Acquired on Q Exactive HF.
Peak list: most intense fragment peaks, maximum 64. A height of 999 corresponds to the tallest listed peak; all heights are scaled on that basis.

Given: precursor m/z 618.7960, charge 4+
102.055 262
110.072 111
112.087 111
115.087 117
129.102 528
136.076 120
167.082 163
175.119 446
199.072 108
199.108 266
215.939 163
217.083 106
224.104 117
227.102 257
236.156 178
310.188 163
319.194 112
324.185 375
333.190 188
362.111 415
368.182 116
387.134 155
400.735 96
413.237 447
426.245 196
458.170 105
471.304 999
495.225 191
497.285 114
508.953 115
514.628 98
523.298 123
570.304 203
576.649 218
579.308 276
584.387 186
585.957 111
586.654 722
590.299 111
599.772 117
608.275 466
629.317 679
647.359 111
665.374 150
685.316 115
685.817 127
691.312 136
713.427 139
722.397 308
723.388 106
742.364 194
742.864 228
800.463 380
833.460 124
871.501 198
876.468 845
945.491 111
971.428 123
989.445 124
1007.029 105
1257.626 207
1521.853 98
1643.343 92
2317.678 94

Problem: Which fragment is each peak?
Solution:
175.119	y1
471.304	y4
236.156	y4²⁺
584.387	y5
713.427	y6
800.463	y7
400.735	y7²⁺
871.501	y8
1257.626	y11
629.317	y11²⁺
742.364	y13²⁺
989.445	b8
495.225	b8²⁺
608.275	b10²⁺
497.285	b4-H3PO4
665.374	b6-H3PO4
333.190	b6-H3PO4²⁺
971.428	b8-H2O
102.055	a1
199.072	internal-SE-H2O
199.108	internal-PE-CO
217.083	internal-SE
227.102	internal-PE
387.134	internal-EPC[+57.0215]
458.170	internal-PC[+57.0215]EA
112.087	immonium R-NH3
742.864	y13²⁺ iso1

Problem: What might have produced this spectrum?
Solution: EKRT[+79.9663]PAPEPEPC[+57.0215]EASELPAKR, probability 0.99

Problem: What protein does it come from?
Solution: Cip1-interacting zinc finger protein (CIZ1, Q9ULV3), residues 241 to 261.